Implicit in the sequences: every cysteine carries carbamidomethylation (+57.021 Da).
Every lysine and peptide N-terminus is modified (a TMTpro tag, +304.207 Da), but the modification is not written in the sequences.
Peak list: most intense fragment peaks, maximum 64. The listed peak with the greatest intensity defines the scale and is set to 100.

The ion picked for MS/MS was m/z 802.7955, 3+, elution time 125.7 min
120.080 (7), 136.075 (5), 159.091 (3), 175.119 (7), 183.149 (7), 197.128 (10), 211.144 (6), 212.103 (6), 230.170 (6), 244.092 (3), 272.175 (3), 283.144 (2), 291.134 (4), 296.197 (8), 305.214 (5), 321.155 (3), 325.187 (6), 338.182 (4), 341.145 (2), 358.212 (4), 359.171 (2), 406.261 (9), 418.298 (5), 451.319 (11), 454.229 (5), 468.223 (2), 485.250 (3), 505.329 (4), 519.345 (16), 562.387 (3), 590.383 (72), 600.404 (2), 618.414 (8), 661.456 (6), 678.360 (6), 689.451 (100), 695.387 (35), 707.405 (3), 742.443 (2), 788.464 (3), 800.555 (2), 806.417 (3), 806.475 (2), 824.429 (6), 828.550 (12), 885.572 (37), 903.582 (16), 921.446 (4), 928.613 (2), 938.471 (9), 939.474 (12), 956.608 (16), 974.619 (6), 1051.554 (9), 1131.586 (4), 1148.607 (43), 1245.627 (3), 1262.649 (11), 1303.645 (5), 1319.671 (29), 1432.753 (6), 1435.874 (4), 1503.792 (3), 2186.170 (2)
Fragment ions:
175.119	y1 +R
338.182	y2 +Y
485.250	y3 +F
695.387	y5 +PL
824.429	y6 +E
938.471	y7 +N
1051.554	y8 +L
1148.607	y9 +P
1262.649	y10 +N
1319.671	y11 +G
1432.753	y12 +I
1503.792	y13 +A
406.261	b1 +T
519.345	b2 +L
590.383	b3 +A
689.451	b4 +V
903.582	b6 +IT
974.619	b7 +A
321.155	y2-NH3
468.223	y3-NH3
678.360	y5-NH3
806.417	y6-H2O
921.446	y7-NH3
1131.586	y9-NH3
1245.627	y10-NH3
885.572	b6-H2O
956.608	b7-H2O
562.387	a3
661.456	a4
183.149	internal-PL-CO
211.144	internal-PL
212.103	internal-NP
244.092	internal-NE
325.187	internal-NPL
341.145	internal-NEP
358.212	internal-PLF
454.229	internal-PLNE
120.080	Imm-F
136.075	Imm-Y
305.214	whole tag
Assignment: TLAVITAIGNPLNEPLFYR (prob. 99%)
Modifications: only the fixed ones; Precursor error: +0.1 ppm; Bonds covered: 16 of 18; Taxon: Mus musculus; Order not fixed by the main ion series: I5-T6, P15-L16

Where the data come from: Source species: Mus musculus. Recorded for this sample: material: chondrocytes; extract: total protein (unenriched); fraction: 10. Protein digestion was performed with trypsin. Analysis was carried out on Orbitrap Fusion Lumos.